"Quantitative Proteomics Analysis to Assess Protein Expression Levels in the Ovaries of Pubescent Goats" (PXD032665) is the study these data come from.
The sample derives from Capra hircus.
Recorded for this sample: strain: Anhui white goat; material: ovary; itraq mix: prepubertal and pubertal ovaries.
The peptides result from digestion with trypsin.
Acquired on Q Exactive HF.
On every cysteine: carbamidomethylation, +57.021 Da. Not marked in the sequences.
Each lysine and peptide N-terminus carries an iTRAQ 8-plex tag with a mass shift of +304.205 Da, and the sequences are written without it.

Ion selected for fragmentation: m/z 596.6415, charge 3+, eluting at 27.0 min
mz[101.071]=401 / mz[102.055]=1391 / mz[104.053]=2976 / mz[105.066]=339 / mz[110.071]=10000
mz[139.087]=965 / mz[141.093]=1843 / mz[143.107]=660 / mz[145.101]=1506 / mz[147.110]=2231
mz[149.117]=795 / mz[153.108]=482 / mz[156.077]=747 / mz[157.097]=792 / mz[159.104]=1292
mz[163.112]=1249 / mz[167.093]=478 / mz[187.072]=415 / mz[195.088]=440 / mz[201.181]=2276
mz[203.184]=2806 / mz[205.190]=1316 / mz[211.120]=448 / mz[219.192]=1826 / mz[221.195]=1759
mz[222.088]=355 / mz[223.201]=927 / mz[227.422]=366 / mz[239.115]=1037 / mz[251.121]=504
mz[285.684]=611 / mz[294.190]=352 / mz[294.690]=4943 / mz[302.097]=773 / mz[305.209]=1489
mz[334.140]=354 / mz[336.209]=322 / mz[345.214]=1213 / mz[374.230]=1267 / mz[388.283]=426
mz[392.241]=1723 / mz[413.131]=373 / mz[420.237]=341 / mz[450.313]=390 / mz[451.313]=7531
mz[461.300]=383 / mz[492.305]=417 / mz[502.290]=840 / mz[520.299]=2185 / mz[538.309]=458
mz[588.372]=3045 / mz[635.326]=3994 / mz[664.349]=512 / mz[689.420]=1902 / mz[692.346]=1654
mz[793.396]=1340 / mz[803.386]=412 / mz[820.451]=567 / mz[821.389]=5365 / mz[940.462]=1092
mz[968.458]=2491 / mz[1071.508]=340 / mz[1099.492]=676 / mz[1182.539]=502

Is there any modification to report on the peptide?
Yes. On the peptide: deamidation on N3.

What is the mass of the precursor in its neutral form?
1786.903 Da; that is (m/z − 1.00728) times 3.

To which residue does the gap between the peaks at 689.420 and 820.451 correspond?
They sit 131.031 apart, and that matches methionine (M) (residue mass 131.040).

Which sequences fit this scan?
SQN[Deamidated]GEFMTHK
How sure: 99%
Close rivals: none close

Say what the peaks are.
y1 = 451.313, y2 = 588.372, y2++ = 294.690, y3 = 689.420, y3++ = 345.214, y4 = 820.451, b1 = 392.241, b2 = 520.299, b3 = 635.326, b4 = 692.346, b5 = 821.389, b6 = 968.458, b7 = 1099.492, y3-H2O++ = 336.209, b2-H2O = 502.290, b5-H2O = 803.386, b8-H2O = 1182.539, a2 = 492.305, a4 = 664.349, a5 = 793.396, a6 = 940.462, internal GE = 187.072, internal N[Deamidated]GE = 302.097, immonium Q = 101.071, immonium E = 102.055, immonium M = 104.053, immonium H = 110.071, intact tag = 305.209

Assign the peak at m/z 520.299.
The ion b2 accounts for m/z 520.299: the first 2 residues (SQ), charge 1+.

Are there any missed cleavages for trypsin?
There are none.

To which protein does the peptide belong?
Caldesmon 1 (A0A8C2NU39), residues 490 to 499; it is shared, with other genes numbering 8.